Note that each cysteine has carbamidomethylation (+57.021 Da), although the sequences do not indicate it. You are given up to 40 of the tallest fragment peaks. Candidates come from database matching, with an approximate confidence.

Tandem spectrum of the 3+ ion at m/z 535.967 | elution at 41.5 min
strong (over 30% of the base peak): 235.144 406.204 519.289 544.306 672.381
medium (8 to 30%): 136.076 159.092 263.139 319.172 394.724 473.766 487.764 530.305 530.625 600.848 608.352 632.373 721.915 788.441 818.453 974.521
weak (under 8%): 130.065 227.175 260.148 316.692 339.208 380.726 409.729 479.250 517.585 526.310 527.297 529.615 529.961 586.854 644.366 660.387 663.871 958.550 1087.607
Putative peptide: YVQRLQWLLSGSR
Conf.: 0.99
Alternative assignments: none
Bond coverage: 10 of 12 | Residues the ladder does not order: G11-R13
Annotated peaks: immonium Y (136.076); immonium W (159.092); internal-LL (227.175); a2 (235.144); y5++ (260.148); b2 (263.139); y6++ (316.692); y3 (319.172); b6++ (394.724); y4 (406.204); y7++ (409.729); b7-NH3++ (479.250); b7++ (487.764); y5 (519.289); internal-QRLQ (526.310); parent-H2O+++ (529.961); y9++ (530.305); b8++ (544.306); b9++ (600.848); y10++ (608.352); y6 (632.373); b10++ (644.366); b5 (660.387); b11-H2O++ (663.871); y11++ (672.381); y12++ (721.915); b6 (788.441); y7 (818.453); b7 (974.521); b8 (1087.607)

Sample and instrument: Experimental condition: run type: standard. The fragmentation method was HCD. These are synthetic peptides, not a digest.